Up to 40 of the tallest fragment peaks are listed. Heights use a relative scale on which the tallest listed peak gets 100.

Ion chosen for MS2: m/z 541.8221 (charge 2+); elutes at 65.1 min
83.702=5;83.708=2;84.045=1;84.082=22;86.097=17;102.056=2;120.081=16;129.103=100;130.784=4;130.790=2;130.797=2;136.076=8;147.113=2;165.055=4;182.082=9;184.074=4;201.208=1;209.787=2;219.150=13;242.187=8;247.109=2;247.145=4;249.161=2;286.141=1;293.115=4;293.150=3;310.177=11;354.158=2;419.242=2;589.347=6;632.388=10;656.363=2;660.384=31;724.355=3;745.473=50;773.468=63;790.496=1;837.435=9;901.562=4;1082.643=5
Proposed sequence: RVYLGALKY
Chance of being right: 0.99
PTMs: none; Formula: C52H83N13O12; Calculated mass: 1081.6284 Da; Backbone bonds with an ion: 5 of 8; From protein: Pre-mRNA-processing-splicing factor 8 (PRPF8, Q6P2Q9); Species: Homo sapiens; Order not shown by the fragments: R1-Y3, L4-G5
Peak assignments: y1 = 182.082 | y2 = 310.177 | b3 = 419.242 | b5 = 589.347 | b6 = 660.384 | b7 = 773.468 | b8 = 901.562 | y2-NH3 = 293.150 | a6 = 632.388 | a7 = 745.473 | prec = 1082.643 | Imm-K-NH3 = 84.082 | Imm-L/I = 86.097 | Imm-Y = 136.076

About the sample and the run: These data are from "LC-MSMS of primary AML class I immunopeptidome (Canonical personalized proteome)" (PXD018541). Species of origin: Homo sapiens. Experimental condition: material: leukemic blasts; clinical group: acute myeloid leukemia; extract: MHC class I peptides. The experiment did not involve protease digestion of the sample. Source instrument: Q Exactive HF.